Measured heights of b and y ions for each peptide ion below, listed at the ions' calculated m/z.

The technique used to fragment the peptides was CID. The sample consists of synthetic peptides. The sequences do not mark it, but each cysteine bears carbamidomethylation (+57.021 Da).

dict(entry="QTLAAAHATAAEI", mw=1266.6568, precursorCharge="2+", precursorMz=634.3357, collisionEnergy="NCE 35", ms2={230.114: (3.0, "b2"), 261.145: (5.4, "y2"), 332.182: (4.0, "y3"), 343.198: (5.9, "b3"), 347.188: (1.0, "b7++"), 392.203: (0.6, "y8++"), 403.219: (3.5, "y4"), 414.235: (4.6, "b4"), 433.230: (5.1, "b9++"), 463.241: (2.6, "y10++"), 468.749: (4.9, "b10++"), 485.272: (4.1, "b5"), 504.266: (12.9, "y5"), 504.267: (12.9, "b11++"), 556.309: (7.0, "b6"), 568.788: (100.0, "b12++"), 570.306: (53.1, "y12++"), 575.304: (3.9, "y6"), 693.368: (1.8, "b7"), 712.362: (3.0, "y7"), 764.405: (2.4, "b8"), 783.400: (3.9, "y8"), 854.437: (7.3, "y9"), 865.453: (7.7, "b9"), 925.474: (8.1, "y10"), 936.490: (10.9, "b10"), 1007.527: (20.4, "b11"), 1038.558: (6.3, "y11"), 1136.569: (3.8, "b12"), 1139.605: (0.2, "y12")})

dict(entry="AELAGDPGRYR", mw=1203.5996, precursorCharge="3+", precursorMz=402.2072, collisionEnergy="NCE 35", ms2={175.119: (0.2, "y1"), 201.087: (15.8, "b2"), 276.156: (0.1, "y4++"), 314.171: (5.8, "b3"), 324.682: (27.7, "y5++"), 382.196: (0.7, "y6++"), 385.208: (4.3, "b4"), 410.707: (10.0, "y7++"), 442.230: (0.3, "b5"), 446.225: (35.2, "y8++"), 502.767: (100.0, "y9++"), 515.751: (0.1, "b10++"), 557.257: (4.5, "b6"), 567.289: (1.2, "y10++"), 648.358: (0.4, "y5"), 654.309: (0.1, "b7"), 711.331: (0.1, "b8")})

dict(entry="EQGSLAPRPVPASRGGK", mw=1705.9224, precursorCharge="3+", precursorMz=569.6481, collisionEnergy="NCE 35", ms2={204.134: (0.1, "y2"), 209.132: (0.1, "y4++"), 252.648: (0.2, "y5++"), 258.108: (1.8, "b2"), 261.156: (0.2, "y3"), 288.167: (0.1, "y6++"), 315.130: (0.2, "b3"), 336.693: (17.0, "y7++"), 386.227: (0.1, "y8++"), 402.162: (0.8, "b4"), 417.257: (0.3, "y4"), 420.222: (0.2, "b8++"), 434.754: (3.0, "y9++"), 504.289: (1.9, "y5"), 512.804: (3.5, "y10++"), 515.246: (2.5, "b5"), 518.283: (1.3, "b10++"), 561.331: (87.3, "y11++"), 575.326: (1.8, "y6"), 586.283: (0.7, "b6"), 596.849: (100.0, "y12++"), 602.328: (0.2, "b12++"), 645.844: (0.3, "b13++"), 672.379: (30.5, "y7"), 683.336: (1.4, "b7"), 696.907: (10.7, "y14++"), 723.894: (0.4, "b14++"), 725.418: (31.7, "y15++"), 771.447: (1.3, "y8"), 780.916: (3.0, "b16++"), 839.437: (0.2, "b8"), 868.500: (3.6, "y9"), 936.490: (0.1, "b9"), 1024.601: (0.1, "y10"), 1035.558: (0.3, "b10")})